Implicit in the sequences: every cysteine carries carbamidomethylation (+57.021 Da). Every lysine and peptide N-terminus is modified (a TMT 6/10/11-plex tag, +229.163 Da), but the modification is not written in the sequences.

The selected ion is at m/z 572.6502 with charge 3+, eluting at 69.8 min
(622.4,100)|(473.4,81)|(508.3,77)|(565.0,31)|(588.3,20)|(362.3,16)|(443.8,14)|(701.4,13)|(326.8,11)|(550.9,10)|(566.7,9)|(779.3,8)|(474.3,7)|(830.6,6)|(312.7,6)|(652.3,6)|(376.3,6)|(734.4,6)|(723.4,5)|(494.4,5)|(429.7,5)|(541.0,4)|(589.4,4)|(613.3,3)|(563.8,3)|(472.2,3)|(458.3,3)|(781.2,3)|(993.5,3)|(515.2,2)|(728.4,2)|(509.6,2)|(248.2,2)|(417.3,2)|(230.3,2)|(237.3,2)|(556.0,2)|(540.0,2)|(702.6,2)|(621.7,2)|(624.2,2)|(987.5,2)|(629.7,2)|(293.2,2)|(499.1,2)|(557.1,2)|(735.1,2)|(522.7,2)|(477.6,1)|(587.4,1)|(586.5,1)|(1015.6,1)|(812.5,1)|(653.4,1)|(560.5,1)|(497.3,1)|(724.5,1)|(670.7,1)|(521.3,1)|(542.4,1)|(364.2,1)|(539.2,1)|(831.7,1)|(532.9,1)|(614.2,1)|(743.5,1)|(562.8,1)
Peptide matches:
1. VEGHAYEIDPK [0.99]
Modified residues: only the fixed ones; Chemical formula: C72[13C]8H124N16[15N]2O23; Theoretical neutral mass: 1714.9296 Da; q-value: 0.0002; Protein match: Dynein heavy chain, cytoplasmic (PAPYR_1884, A0ABQ8UVI2); Taxon: Paratrimastix pyriformis; Precursor neutral mass: 1714.929 Da; Order not shown by the fragments: V1-E2
What each peak is: {"b4++": 326.8, "b5++": 362.3, "y1": 376.3, "b6++": 443.8, "b2": 458.3, "y2": 473.4, "y2 isotope": 474.3, "b7++": 508.3, "b3": 515.2, "b8++": 565.0, "prec-H2O+++": 566.7, "y3": 588.3, "y3 isotope": 589.4, "b9-H2O++": 613.3, "b9++": 622.4, "b4": 652.3, "b4 isotope": 653.4, "y4": 701.4, "y4 isotope": 702.6, "b5": 723.4, "b5 isotope": 724.5, "y5": 830.6, "y5 isotope": 831.7, "y6": 993.5}

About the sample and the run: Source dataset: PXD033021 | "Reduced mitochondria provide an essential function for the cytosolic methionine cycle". Sample origin: Paratrimastix pyriformis. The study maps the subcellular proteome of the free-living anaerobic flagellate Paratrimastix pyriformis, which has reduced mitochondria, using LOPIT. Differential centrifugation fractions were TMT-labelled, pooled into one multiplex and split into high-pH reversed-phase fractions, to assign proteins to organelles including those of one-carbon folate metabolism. Proteins were subjected to digestion with trypsin. Mass spectrometer: Orbitrap Fusion. Fragmentation method: CID. Fragment masses are of low resolution, good to about 0.5 m/z.